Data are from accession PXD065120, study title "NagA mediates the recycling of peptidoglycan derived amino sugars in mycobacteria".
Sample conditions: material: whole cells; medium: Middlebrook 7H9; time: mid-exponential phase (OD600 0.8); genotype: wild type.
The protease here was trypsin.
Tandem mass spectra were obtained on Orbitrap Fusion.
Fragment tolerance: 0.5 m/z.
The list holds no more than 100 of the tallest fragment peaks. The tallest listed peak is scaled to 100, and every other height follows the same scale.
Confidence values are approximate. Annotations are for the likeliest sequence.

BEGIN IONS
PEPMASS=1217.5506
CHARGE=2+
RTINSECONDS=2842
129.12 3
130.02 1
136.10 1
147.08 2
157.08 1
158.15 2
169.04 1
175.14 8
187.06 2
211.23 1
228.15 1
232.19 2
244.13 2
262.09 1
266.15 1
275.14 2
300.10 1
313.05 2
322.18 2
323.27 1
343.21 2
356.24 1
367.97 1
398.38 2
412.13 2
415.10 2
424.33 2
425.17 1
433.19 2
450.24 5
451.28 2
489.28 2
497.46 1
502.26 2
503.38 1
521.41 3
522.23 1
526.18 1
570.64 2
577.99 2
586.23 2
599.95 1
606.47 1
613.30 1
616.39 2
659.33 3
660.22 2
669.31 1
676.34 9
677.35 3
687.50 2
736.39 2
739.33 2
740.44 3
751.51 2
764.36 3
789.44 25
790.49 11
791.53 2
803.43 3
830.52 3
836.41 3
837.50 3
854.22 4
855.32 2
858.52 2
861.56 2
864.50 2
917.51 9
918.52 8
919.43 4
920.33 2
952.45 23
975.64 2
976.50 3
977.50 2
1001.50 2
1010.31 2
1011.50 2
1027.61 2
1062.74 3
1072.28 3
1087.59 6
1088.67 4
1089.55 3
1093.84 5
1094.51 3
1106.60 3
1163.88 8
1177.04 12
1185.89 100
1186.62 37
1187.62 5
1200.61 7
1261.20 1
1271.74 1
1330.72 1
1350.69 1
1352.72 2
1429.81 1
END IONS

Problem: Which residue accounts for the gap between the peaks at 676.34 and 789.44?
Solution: The gap is 113.10, which matches leucine or isoleucine (L/I), residue mass 113.08.

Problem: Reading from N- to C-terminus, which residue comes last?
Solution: That is arginine (R).

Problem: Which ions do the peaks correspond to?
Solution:
y6+ 789.44
y6+ 13C 790.49
y5+ 676.34
y1+ 175.14
y10+ 1200.61
y3+ 450.24
b10+ 1106.60
y5-NH3+ 659.33
b7+ 803.43
y5+ 13C 677.35
y8+ 975.64
b9-H2O+ 1001.50
y5-NH3+ 13C 660.22
y3+ 13C 451.28

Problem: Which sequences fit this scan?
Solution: M(+15.99)TPADRDDTSQPQADIPEQFR
Est. probability: 99%

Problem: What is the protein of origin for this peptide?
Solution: Lysine--tRNA ligase (lysS, A0R577), residues 1 to 21.